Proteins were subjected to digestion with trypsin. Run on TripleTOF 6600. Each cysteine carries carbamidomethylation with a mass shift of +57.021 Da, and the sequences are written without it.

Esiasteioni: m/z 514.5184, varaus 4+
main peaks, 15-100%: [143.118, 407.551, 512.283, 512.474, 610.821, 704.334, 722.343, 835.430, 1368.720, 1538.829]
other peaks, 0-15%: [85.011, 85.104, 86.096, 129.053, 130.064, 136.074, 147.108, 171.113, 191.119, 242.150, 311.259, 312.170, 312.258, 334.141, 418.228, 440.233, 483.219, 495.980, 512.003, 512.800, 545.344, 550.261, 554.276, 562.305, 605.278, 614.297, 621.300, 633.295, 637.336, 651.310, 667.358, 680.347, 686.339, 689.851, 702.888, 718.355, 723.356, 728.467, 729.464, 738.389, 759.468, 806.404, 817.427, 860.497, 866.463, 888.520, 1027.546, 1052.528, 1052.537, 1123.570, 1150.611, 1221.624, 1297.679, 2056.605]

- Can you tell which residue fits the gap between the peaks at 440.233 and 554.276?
  The gap amounts to 114.043; the matching residue is asparagine (N) at residue mass 114.043.

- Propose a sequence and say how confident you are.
  TPHDVTALPAWQALNQHR - 99%

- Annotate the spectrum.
  86.096: imm L/I, 171.113: a2, 407.551: y10^3, 440.233: y3, 550.261: b5, 554.276: y4, 610.821: y10^2, 621.300: PHDVTA internal, 633.295: b6-H2O, 651.310: b6, 667.358: y5, 686.339: b13-NH3^2, 702.888: y12^2, 704.334: b7-H2O, 722.343: b7, 738.389: y6, 817.427: b8-H2O, 835.430: b8, 866.463: y7, 1052.537: y8, 1123.570: y9

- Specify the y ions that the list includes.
  y3, y4, y5, y6, y7, y8, y9, y10 and y12.

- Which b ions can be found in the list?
  b5, b6, b7 and b8.

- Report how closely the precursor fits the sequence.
  Theoretical m/z 514.5184; mass error -0.1 ppm.

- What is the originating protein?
  Glucose-6-phosphate isomerase (pgi, C3K249), residues 6 to 23.